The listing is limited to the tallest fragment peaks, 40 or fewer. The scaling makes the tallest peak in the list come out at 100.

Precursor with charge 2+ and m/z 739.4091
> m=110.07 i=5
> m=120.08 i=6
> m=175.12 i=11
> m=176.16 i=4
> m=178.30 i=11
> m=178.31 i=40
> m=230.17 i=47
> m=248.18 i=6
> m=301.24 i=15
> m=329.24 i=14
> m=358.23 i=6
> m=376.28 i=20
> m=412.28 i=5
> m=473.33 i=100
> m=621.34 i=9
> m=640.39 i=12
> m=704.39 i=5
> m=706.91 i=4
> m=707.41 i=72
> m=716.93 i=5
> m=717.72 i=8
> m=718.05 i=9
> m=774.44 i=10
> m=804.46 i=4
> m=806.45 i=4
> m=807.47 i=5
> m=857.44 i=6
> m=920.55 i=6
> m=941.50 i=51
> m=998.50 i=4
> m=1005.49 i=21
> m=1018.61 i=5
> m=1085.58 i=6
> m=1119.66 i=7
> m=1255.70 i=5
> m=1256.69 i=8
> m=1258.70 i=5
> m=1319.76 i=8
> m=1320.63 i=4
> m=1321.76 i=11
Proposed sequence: [TMT6plex]-VM[Oxidation]LDWDPK[TMT6plex] (98%)
Formula: C62[13C]8H110N12[15N]2O18S
Precursor mass error: -1.1 ppm
Intensity explained: 64%
Bonds covered: 4 of 7
Taxon: Arabidopsis thaliana
Fragment ions:
y1 376.28
y2 473.33
y4 774.44
b1 329.24
b4 704.39
b6 1005.49
y7-CH4SO 1085.58
b2-CH4SO 412.28
b4-CH4SO 640.39
b6-CH4SO 941.50
a1 301.24
precursor-CH4SO++ 707.41
whole tag 230.17

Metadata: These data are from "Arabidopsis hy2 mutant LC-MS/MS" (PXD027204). Sample from Arabidopsis thaliana. The sample: strain: Col-4; material: seedlings; genotype: wild type; medium: half-strength Murashige and Skoog, 1% sucrose, agar; fraction: 5. The peptides come from proteins digested with trypsin. Fragmentation by HCD; spectra measured on Orbitrap Fusion Lumos.